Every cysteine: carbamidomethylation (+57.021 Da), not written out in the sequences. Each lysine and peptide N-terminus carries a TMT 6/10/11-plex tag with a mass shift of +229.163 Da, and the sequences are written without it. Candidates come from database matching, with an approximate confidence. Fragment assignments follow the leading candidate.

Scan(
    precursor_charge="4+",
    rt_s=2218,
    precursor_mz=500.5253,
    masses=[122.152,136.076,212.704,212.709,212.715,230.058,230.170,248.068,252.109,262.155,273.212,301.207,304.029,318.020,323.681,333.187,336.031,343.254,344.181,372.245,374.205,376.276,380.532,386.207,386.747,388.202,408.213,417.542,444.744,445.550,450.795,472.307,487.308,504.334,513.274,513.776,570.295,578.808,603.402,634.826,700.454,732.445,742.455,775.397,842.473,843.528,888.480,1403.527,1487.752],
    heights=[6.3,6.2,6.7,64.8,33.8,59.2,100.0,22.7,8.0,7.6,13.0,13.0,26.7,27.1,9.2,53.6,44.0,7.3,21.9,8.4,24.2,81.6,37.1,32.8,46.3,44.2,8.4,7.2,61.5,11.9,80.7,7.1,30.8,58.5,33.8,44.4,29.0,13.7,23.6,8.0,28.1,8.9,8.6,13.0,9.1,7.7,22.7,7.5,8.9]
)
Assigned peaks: 376.28 (y1), 504.33 (y2), 603.40 (y3), 732.45 (y4), 323.68 (b3++), 775.40 (b4), 388.20 (b4++), 888.48 (b5), 444.74 (b5++), 513.27 (b6++), 570.30 (b7++), 380.53 (b7+++), 487.31 (y2-NH3), 230.17 (tag ion)
Top hit: RMEELHNQEVQK
Est. probability: 99%
Calculated mass: 1998.0722 Da; Mass error: -0.1 ppm; Explained intensity: 41%; Bonds covered: 9 of 11; Measured neutral mass: 1998.072 Da; Residues whose order the peaks leave open: R1-E3

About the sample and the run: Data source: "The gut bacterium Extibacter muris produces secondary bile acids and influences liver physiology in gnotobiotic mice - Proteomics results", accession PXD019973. Sample organism: Mus musculus. Experimental condition: material: liver. Enzyme: trypsin. The data come from Q Exactive HF.